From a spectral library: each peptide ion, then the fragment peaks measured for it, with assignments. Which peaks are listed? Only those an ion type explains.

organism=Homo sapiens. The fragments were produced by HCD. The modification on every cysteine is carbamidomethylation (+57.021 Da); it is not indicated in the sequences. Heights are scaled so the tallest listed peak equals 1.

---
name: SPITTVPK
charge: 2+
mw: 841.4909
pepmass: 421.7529
masses: [129.102,130.086,147.113,157.097,183.149,185.092,187.144,197.129,211.144,215.139,226.155,227.139,244.165,280.165,294.181,298.176,312.192,316.186,343.233,369.231,371.230,378.237,381.213,399.223,412.745,413.242,415.254,444.281,482.261,500.273,512.307,527.318,545.329,581.331,599.340,640.404,658.413,755.467]
heights: [0.10,0.03,0.08,0.47,0.21,0.34,0.03,0.02,0.10,0.04,0.17,0.02,1.00,0.08,0.03,0.16,0.05,0.02,0.08,0.06,0.01,0.64,0.03,0.03,0.03,0.05,0.02,0.11,0.07,0.01,0.03,0.02,0.72,0.04,0.02,0.03,0.52,0.05]
annotation: ["y1-H2O","y1-NH3","y1","a2","internal-PI-CO","b2","internal-IT-CO","internal-VP","internal-PI","internal-IT","y2-H2O","y2-NH3","y2","b3-H2O","internal-PIT-H2O","b3","internal-PIT","internal-ITT","y3","y7-H2O++","a4","y7++","b4-H2O","b4","precursor-H2O++","precursor-NH3++","internal-ITTV","y4","b5-H2O","b5","internal-PITTV","y5-H2O","y5","b6-H2O","b6","y6-H2O","y6","y7"]
Certainty: 99%

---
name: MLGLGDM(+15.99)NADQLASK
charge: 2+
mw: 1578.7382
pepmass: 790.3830
masses: [129.103,130.087,143.119,147.114,171.114,216.136,217.139,228.136,234.147,245.134,284.198,302.156,305.184,320.092,343.164,387.245,415.240,418.269,497.240,528.318,529.303,546.328,551.268,554.753,583.263,607.808,636.322,639.808,661.357,668.321,724.865,732.393,781.373,829.416,846.441,929.472,993.473,1044.503,1101.527,1108.508,1148.504,1165.525,1214.612,1271.632,1278.620,1335.631]
heights: [0.11,0.07,0.18,0.15,0.12,0.06,0.85,0.03,0.54,0.55,0.05,1.00,0.49,0.03,0.07,0.23,0.05,0.23,0.09,0.04,0.11,0.23,0.05,0.04,0.09,0.02,0.04,0.16,0.32,0.22,0.14,0.23,0.04,0.02,0.27,0.11,0.23,0.08,0.47,0.17,0.07,0.85,0.02,0.19,0.09,0.29]
annotation: ["y1-H2O","y1-NH3","internal-LG-CO","y1","internal-LG","y2-H2O","a2","internal-GLG","y2","b2","internal-LGL","b3","y3","internal-GDM(+15.99)","internal-GLGD","a4","b4","y4","y9++","y5-H2O","y5-NH3","y5","y11-CH4SO++","y10++","y11++","y12-CH4SO++","y13-CH4SO++","y12++","y6","y13++","y14++","y7","precursor-H2O++","y8-NH3","y8","y9-CH4SO","y9","y10-CH4SO","y11-CH4SO","y10","y11-NH3","y11","y12-CH4SO","y13-CH4SO","y12","y13"]
Certainty: 99%

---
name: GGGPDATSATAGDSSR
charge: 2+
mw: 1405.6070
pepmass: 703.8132
masses: [213.087,270.108,284.126,327.129,341.147,349.183,366.142,384.153,437.180,455.188,521.232,538.227,592.271,609.274,618.282,693.318,694.801,764.354,851.388,952.436,1023.468]
heights: [0.07,0.20,0.05,0.05,0.05,0.25,0.32,0.06,0.08,0.20,0.11,0.07,0.23,0.09,0.18,0.42,0.10,0.40,0.89,1.00,0.20]
annotation: ["internal-PD","internal-GPD","internal-PDA","internal-GGPD","internal-GPDA","y3","b5-H2O","b5","b6-H2O","b6","y5","b7-H2O","y6","y13-H2O++","y13++","y7","precursor-H2O++","y8","y9","y10","y11"]
Certainty: 99%

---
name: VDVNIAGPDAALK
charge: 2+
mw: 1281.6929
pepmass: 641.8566
masses: [129.103,130.087,147.113,187.109,200.140,214.120,215.104,228.135,260.198,314.173,327.204,329.147,331.236,402.272,411.190,428.217,442.231,513.307,541.301,614.355,671.375,742.413,855.498,969.541,1068.610,1183.635]
heights: [0.12,0.09,0.16,0.21,0.16,0.25,0.41,0.25,0.10,0.13,0.08,0.20,0.07,0.12,0.06,0.26,0.12,0.06,0.09,0.14,0.56,1.00,0.21,0.28,0.06,0.05]
annotation: ["y1-H2O","y1-NH3","y1","a2","internal-NI-CO","internal-VN","b2","internal-NI","y2","b3","internal-VNI","internal-DVN","y3","y4","b4-NH3","b4","internal-DVNI","a5","b5","y6","y7","y8","y9","y10","y11","y12"]
Certainty: 99%

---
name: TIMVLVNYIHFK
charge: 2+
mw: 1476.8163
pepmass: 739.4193
masses: [120.082,147.114,187.145,203.123,215.140,231.118,251.153,285.136,294.183,344.202,346.182,431.243,445.252,490.266,544.332,632.351,632.850,707.395,821.431,920.503,1033.590,1132.659,1263.694]
heights: [0.04,0.03,1.00,0.17,0.82,0.25,0.05,0.09,0.09,0.07,0.46,0.43,0.20,0.04,0.07,0.06,0.07,0.07,0.36,0.46,0.59,0.17,0.32]
annotation: ["imm. F","y1","a2","internal-MV-CO","b2","internal-MV","internal-IH","internal-HF","y2","internal-IMV","b3","y3","b4","internal-LVNY","y4","y10++","y10++ iso1","y5","y6","y7","y8","y9","y10"]
Certainty: 99%

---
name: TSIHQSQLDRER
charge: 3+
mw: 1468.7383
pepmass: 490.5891
masses: [110.072,161.093,171.077,175.120,189.088,230.636,251.151,266.126,284.162,390.201,411.238,427.896,439.228,443.235,452.238,456.907,460.264,484.586,507.261,507.756,516.268,558.267,575.795,576.288,584.798,632.828,641.340,671.345,675.847,676.348,684.856,688.372,1014.506]
heights: [0.16,0.11,0.02,0.10,0.14,0.09,0.04,0.04,0.04,0.53,0.04,0.24,0.06,0.02,0.18,0.21,0.05,0.19,0.09,0.15,0.43,0.04,0.03,0.12,1.00,0.01,0.36,0.01,0.01,0.03,0.14,0.01,0.03]
annotation: ["imm. H","a2","b2-H2O","y1","b2","y3++","internal-IH","internal-HQ","b3-H2O","y9+++","a4","y10+++","b4","y3-NH3","y7++","y11+++","y3","precursor-H2O+++","y8-H2O++","y8-NH3++","y8++","y4-NH3","y9-H2O++","y9-NH3++","y9++","y10-NH3++","y10++","y5-NH3","y11-H2O++","y11-NH3++","y11++","y5","y8-NH3"]
Certainty: 99%